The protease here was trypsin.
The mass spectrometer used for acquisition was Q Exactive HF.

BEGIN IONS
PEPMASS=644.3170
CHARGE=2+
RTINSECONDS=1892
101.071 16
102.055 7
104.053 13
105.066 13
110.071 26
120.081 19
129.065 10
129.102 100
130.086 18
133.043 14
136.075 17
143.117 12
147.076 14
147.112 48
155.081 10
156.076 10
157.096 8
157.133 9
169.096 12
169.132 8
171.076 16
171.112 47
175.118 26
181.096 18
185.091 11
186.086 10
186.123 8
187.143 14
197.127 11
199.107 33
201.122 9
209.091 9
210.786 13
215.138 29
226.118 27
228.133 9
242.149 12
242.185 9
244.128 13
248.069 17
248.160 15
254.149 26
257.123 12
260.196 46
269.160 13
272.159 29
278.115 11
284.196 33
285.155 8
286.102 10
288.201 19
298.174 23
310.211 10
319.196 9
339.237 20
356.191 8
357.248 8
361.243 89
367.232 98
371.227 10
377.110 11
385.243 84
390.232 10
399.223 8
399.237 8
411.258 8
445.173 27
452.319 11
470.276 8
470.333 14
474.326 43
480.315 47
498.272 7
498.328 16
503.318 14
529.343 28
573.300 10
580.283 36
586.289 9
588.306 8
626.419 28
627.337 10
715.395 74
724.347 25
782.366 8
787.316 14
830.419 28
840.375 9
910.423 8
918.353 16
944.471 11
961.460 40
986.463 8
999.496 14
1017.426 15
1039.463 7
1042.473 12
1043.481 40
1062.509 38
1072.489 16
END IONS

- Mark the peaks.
  101.071: a_2, 104.053: immonium M, 129.065: b_2, 129.102: y_1-H2O, 130.086: y_1-NH3, 147.112: y_1, 226.118: b_3, 248.160: y_2, 319.196: y_3, 390.232: y_4, 503.318: y_5, 580.283: y_11 2+, 715.395: y_7, 830.419: y_8, 961.460: y_9, 1062.509: y_10

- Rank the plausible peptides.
  GAPTMDPDIAATK
Certainty: 99%
Runners-up: nothing close